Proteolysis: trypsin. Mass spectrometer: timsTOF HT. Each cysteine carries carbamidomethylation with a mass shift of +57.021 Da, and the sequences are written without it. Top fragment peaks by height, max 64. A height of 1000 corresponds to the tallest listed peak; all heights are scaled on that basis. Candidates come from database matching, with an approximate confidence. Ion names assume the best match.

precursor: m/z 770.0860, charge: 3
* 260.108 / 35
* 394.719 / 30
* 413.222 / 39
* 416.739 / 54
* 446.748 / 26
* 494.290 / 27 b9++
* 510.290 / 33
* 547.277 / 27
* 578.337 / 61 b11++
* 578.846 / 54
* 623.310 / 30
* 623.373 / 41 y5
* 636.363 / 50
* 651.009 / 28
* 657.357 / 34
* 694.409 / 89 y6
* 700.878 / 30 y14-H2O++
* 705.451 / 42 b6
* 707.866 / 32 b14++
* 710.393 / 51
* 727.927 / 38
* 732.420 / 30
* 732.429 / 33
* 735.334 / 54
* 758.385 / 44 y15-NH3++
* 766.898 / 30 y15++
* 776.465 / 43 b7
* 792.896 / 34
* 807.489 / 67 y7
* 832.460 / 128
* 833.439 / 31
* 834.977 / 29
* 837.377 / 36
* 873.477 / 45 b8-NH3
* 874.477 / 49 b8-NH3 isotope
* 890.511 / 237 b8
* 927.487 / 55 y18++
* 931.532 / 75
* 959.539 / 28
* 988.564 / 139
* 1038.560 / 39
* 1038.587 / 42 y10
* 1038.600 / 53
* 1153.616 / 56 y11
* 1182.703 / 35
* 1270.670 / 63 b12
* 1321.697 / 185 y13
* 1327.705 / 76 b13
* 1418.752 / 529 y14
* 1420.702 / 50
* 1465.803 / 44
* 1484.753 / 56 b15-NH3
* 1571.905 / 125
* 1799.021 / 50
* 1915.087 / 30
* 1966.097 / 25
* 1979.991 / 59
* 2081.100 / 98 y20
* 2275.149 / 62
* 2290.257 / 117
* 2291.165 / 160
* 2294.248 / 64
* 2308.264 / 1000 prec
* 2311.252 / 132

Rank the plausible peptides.
  VKVQHIANPPADGSSIAYTLVK	very likely

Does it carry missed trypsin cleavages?
Missed after K2; count 1.

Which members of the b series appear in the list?
b6, b7, b8, b9, b11, b12, b13 and b14.

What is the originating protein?
DUF4377 domain-containing protein (D1631_09480, A0A3M7TF52), residues 92 to 113; it is shared, with other genes numbering 1.

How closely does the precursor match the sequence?
Referenced to the computed m/z of 770.0935, the error is -9.7 ppm.